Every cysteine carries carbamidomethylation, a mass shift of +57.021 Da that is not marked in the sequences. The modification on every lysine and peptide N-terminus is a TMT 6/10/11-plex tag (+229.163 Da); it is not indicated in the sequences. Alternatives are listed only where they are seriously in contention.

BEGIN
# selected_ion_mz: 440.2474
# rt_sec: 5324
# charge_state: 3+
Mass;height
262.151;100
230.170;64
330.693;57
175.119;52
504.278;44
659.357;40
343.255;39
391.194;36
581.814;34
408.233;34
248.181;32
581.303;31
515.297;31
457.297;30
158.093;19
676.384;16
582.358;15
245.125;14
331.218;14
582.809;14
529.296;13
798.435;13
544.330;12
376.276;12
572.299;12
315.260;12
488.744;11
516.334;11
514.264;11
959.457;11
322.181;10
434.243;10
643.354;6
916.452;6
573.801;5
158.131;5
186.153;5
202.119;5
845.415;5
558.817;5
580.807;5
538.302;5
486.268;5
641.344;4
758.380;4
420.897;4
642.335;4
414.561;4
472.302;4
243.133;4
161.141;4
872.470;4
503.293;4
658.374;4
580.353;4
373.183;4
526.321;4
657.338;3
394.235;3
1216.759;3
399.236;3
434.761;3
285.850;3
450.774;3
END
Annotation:
* 175.119 = y1
* 262.151 = y2
* 391.194 = y3
* 504.278 = y4
* 330.693 = y5++
* 488.744 = y8++
* 343.255 = b1
* 457.297 = b2
* 544.330 = b3
* 659.357 = b4
* 408.233 = b5++
* 529.296 = b7++
* 158.093 = y1-NH3
* 245.125 = y2-NH3
* 373.183 = y3-H2O
* 486.268 = y4-H2O
* 643.354 = y5-NH3
* 322.181 = y5-NH3++
* 758.380 = y6-NH3
* 845.415 = y7-NH3
* 959.457 = y8-NH3
* 526.321 = b3-H2O
* 641.344 = b4-H2O
* 642.335 = b4-NH3
* 798.435 = b5-NH3
* 315.260 = a1
* 516.334 = a3
* 434.243 = prec-H2O+++
* 243.133 = int. LE
* 399.236 = int. RLE
* 514.264 = int. DRLE
* 230.170 = whole tag
Proposed peptide: LNSDRLESR [0.99]
Chemical formula: C51[13C]4H96N17[15N]O19
Error: +0.0 ppm
Share of listed intensity explained: 69%
Backbone bonds with an ion: 8 of 8
Protein match: Unconventional myosin-XVIIIa (MYO18A, Q92614)
Taxon: Homo sapiens
Measured neutral mass: 1317.720 Da

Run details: Species of origin: Homo sapiens. Sample details: material: lung tissue; clinical group: never-smoker lung adenocarcinoma without EGFR or ALK alteration; extract: tryptic peptides, high-pH reversed-phase fraction, global proteome; fraction: 9. Enzyme: trypsin. Measured on Q Exactive (HCD).